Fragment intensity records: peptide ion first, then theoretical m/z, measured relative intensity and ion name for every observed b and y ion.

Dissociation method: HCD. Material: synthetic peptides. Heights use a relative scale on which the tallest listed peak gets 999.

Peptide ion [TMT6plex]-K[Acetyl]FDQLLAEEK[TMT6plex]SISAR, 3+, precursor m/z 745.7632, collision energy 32
	(175.119,410) [y1]
	(246.156,50) [y2]
	(331.689,60) [b3 2+]
	(333.188,130) [y3]
	(395.718,200) [b4 2+]
	(400.276,480) [b1]
	(445.785,509) [y6 2+]
	(452.260,200) [b5 2+]
	(508.803,80) [b6 2+]
	(510.306,529) [y7 2+]
	(533.304,120) [y5]
	(544.321,50) [b7 2+]
	(547.344,190) [b2]
	(574.827,140) [y8 2+]
	(610.346,180) [y9 2+]
	(662.371,889) [b3]
	(666.888,180) [y10 2+]
	(723.430,140) [y11 2+]
	(787.459,999) [y12 2+]
	(790.430,460) [b4]
	(844.973,170) [y13 2+]
	(851.993,210) [b10 2+]
	(890.562,70) [y6]
	(895.509,140) [b11 2+]
	(903.514,470) [b5]
	(918.507,689) [y14 2+]
	(952.051,150) [b12 2+]
	(995.567,200) [b13 2+]
	(1016.598,170) [b6]
	(1019.605,80) [y7]
	(1031.085,400) [b14 2+]
	(1148.647,100) [y8]
	(1216.677,90) [b8]
	(1219.684,200) [y9]
	(1332.768,110) [y10]
	(1345.720,110) [b9]

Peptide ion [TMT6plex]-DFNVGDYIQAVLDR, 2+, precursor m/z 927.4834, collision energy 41
	(175.119,999) [y1]
	(290.146,80) [y2]
	(345.197,799) [b1]
	(403.230,80) [y3]
	(492.266,250) [b2]
	(502.298,60) [y4]
	(573.336,100) [y5]
	(606.308,569) [b3]
	(701.394,60) [y6]
	(705.377,140) [b4]
	(762.398,70) [b5]
	(814.478,50) [y7]
	(877.425,639) [b6]
	(977.541,310) [y8]
	(1040.489,260) [b7]
	(1092.568,20) [y9]
	(1149.590,100) [y10]
	(1153.573,80) [b8]
	(1248.658,40) [y11]
	(1281.631,30) [b9]
	(1352.668,10) [b10]
	(1362.701,30) [y12]
	(1509.770,70) [y13]

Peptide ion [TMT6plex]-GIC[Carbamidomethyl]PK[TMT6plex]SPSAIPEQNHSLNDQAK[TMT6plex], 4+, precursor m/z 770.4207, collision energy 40
	(287.192,170) [b1]
	(376.276,699) [y1]
	(400.276,180) [b2]
	(447.313,290) [y2]
	(507.812,210) [b5 2+]
	(551.328,220) [b6 2+]
	(560.306,220) [b3]
	(571.312,60) [y8 2+]
	(575.371,350) [y3]
	(643.371,460) [b8 2+]
	(657.359,50) [b4]
	(678.889,999) [b9 2+]
	(690.398,210) [y4]
	(692.363,40) [y10 2+]
	(735.431,959) [b10 2+]
	(804.441,330) [y5]
	(848.479,110) [b12 2+]
	(912.508,130) [b13 2+]
	(917.525,250) [y6]
	(969.530,150) [b14 2+]
	(1004.557,280) [y7]
	(1101.649,80) [b6]
	(1285.734,80) [b8]
	(1356.771,100) [b9]
	(1383.718,180) [y10]
	(1469.855,120) [b10]

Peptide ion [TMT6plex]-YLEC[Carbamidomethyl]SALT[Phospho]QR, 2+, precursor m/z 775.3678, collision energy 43
	(175.119,949) [y1]
	(303.178,460) [y2]
	(393.234,999) [b1]
	(506.318,529) [b2]
	(635.360,599) [b3]
	(795.391,300) [b4]
	(882.423,310) [b5]
	(953.460,210) [b6]

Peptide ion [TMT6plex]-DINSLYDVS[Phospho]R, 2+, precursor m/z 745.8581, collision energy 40
	(175.119,260) [y1]
	(345.197,999) [b1]
	(458.281,240) [b2]
	(572.324,410) [b3]
	(659.356,679) [b4]
	(772.440,310) [b5]
	(935.504,180) [b6]
	(1050.531,310) [b7]

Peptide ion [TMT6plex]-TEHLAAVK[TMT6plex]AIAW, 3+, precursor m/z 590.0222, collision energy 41
	(205.097,70) [y1]
	(276.134,40) [y2]
	(299.163,609) [b3 2+]
	(331.218,50) [b1]
	(355.705,280) [b4 2+]
	(391.224,330) [b5 2+]
	(426.742,150) [b6 2+]
	(460.255,729) [y4]
	(597.319,999) [b3]
	(654.903,110) [y10 2+]
	(690.424,50) [b9 2+]
	(710.403,60) [b4]
	(781.441,60) [b5]
	(817.513,60) [y5]
	(852.478,50) [b6]
	(916.582,20) [y6]
	(951.546,30) [b7]
	(987.619,30) [y7]
	(1058.656,20) [y8]

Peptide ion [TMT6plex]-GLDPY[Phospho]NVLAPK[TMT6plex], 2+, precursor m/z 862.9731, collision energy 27
	(287.192,10) [b1]
	(376.276,30) [y1]
	(400.276,70) [b2]
	(473.328,460) [y2]
	(515.303,999) [b3]
	(544.366,150) [y3]
	(605.825,10) [y8 2+]
	(657.450,50) [y4]
	(870.561,10) [y6]
	(1068.496,30) [b7]
	(1181.581,70) [b8]
	(1210.643,480) [y8]
	(1252.618,180) [b9]
	(1325.670,30) [y9]

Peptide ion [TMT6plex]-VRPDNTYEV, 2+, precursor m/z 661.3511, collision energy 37
	(118.086,70) [y1]
	(247.129,30) [y2]
	(329.239,70) [b1]
	(349.213,999) [b4 2+]
	(406.235,170) [b5 2+]
	(456.759,350) [b6 2+]
	(485.340,70) [b2]
	(538.290,400) [b7 2+]
	(602.812,859) [b8 2+]
	(697.419,140) [b4]
	(811.462,60) [b5]
	(837.362,10) [y7]
	(912.510,110) [b6]
	(993.464,30) [y8]
	(1075.573,90) [b7]
	(1204.616,40) [b8]

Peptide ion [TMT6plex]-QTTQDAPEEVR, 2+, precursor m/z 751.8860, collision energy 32
	(175.119,270) [y1]
	(274.187,200) [y2]
	(358.229,230) [b1]
	(403.230,110) [y3]
	(459.276,90) [b2]
	(560.324,60) [b3]
	(629.325,120) [y5]
	(688.383,60) [b4]
	(700.362,999) [y6]
	(803.410,899) [b5]
	(815.389,70) [y7]
	(874.447,350) [b6]
	(943.448,50) [y8]
	(971.500,10) [b7]
	(1044.496,90) [y9]
	(1100.542,90) [b8]
	(1145.543,200) [y10]
	(1229.585,170) [b9]
	(1328.653,100) [b10]

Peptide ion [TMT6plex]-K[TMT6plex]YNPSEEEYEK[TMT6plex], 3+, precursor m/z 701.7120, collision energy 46
	(294.218,370) [b1 2+]
	(375.749,260) [b2 2+]
	(376.276,709) [y1]
	(432.771,999) [b3 2+]
	(481.297,150) [b4 2+]
	(505.318,420) [y2]
	(524.813,280) [b5 2+]
	(587.428,370) [b1]
	(589.335,250) [b6 2+]
	(653.856,160) [b7 2+]
	(668.382,290) [y3]
	(718.377,60) [b8 2+]
	(750.491,90) [b2]
	(797.424,120) [y4]
	(864.534,260) [b3]
	(926.467,80) [y5]
	(1048.619,20) [b5]
	(1055.509,40) [y6]
	(1142.542,40) [y7]
	(1177.662,30) [b6]
	(1239.594,50) [y8]
	(1306.704,20) [b7]

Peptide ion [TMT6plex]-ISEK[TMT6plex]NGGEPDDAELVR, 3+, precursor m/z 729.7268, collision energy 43
	(175.119,999) [y1]
	(274.187,130) [y2]
	(343.254,310) [b1]
	(387.271,360) [y3]
	(430.286,170) [b2]
	(458.797,50) [b4 2+]
	(515.818,90) [b5 2+]
	(516.314,90) [y4]
	(544.329,50) [b6 2+]
	(559.329,170) [b3]
	(572.840,140) [b7 2+]
	(587.351,949) [y5]
	(637.361,370) [b8 2+]
	(702.378,400) [y6]
	(743.401,100) [b10 2+]
	(800.915,340) [b11 2+]
	(814.926,30) [y13 2+]
	(817.405,40) [y7]
	(836.433,90) [b12 2+]
	(879.447,10) [y14 2+]
	(900.954,60) [b13 2+]
	(914.458,300) [y8]
	(922.963,30) [y15 2+]
	(1007.031,30) [b15 2+]
	(1043.500,20) [y9]
	(1100.522,40) [y10]
	(1157.543,50) [y11]
	(1271.586,30) [y12]

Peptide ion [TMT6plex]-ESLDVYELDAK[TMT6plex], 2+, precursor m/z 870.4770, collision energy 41
	(359.213,300) [b1]
	(376.276,190) [y1]
	(446.245,280) [b2]
	(447.313,490) [y2]
	(559.329,100) [b3]
	(562.340,100) [y3]
	(674.356,999) [b4]
	(773.424,230) [b5]
	(804.466,50) [y5]
	(936.488,110) [b6]
	(967.530,60) [y6]
	(1065.530,100) [b7]
	(1178.614,20) [b8]
	(1181.625,10) [y8]
	(1293.641,50) [b9]